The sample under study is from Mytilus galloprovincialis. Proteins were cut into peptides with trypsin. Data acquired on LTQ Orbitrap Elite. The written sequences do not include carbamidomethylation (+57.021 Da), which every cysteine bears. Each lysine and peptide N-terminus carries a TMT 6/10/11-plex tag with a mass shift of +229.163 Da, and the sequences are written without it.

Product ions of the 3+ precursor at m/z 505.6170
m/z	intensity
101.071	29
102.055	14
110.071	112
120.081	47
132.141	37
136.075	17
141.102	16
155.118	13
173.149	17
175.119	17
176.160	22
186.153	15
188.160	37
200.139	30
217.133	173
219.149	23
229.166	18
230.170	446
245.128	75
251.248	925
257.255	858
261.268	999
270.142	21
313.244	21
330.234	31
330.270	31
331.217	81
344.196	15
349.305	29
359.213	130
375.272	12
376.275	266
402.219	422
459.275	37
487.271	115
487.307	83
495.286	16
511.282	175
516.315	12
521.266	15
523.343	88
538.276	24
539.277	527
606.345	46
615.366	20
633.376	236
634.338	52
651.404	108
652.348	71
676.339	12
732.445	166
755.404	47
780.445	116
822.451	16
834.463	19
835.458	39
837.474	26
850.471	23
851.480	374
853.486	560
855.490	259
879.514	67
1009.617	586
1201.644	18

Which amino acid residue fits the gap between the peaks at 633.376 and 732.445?
It works out to 99.069, which fits valine (V) (residue mass 99.068).

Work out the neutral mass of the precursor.
(m/z − 1.00728) × 3 = 1513.829 Da.

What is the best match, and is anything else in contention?
GDHPFVEQK 0.99

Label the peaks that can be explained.
101.07 (imm. Q), 102.06 (imm. E), 110.07 (imm. H), 120.08 (imm. F), 230.17 (tag ion), 270.14 (b3^2+), 344.20 (PFV internal), 376.28 (y1), 402.22 (b2), 487.31 (y2-NH3), 511.28 (a3), 521.27 (b3-H2O), 539.28 (b3), 615.37 (y3-H2O), 633.38 (y3), 732.45 (y4), 879.51 (y5)

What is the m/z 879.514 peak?
That's y5 at m/z 879.514, in other words the last 5 residues (FVEQK), charge 1+.

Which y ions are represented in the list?
y1, y3, y4 and y5.